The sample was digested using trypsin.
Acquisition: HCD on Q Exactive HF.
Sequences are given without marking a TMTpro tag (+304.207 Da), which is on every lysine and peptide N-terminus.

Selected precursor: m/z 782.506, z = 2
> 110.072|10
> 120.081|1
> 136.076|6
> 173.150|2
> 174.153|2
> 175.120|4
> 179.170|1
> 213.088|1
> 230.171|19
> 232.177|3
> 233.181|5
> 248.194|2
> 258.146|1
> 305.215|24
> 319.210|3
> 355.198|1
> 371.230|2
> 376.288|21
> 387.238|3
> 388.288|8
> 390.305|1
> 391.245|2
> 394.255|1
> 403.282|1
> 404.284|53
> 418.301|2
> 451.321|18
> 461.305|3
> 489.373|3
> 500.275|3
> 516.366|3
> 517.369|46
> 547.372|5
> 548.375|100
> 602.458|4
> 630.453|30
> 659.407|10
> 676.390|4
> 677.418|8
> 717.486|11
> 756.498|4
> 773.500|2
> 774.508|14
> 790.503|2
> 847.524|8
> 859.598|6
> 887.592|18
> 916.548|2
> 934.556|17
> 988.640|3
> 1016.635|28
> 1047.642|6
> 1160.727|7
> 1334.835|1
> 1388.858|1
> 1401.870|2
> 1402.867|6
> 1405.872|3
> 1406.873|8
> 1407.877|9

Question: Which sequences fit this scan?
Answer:
1. VLISGLEPK (confidence 99%)

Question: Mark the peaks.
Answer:
258.146	int ISG
305.215	cleaved tag
371.230	int LISG
376.288	a1
387.238	y4-17^2
404.284	b1
451.321	y1
489.373	a2
517.369	b2
548.375	y2
602.458	a3
630.453	b3
659.407	y3-18
677.418	y3
717.486	b4
756.498	b5-18
773.500	p-18^2
774.508	b5
790.503	y4
847.524	y5
859.598	a6
887.592	b6
916.548	y6-18
934.556	y6
988.640	a7
1016.635	b7
1047.642	y7
1160.727	y8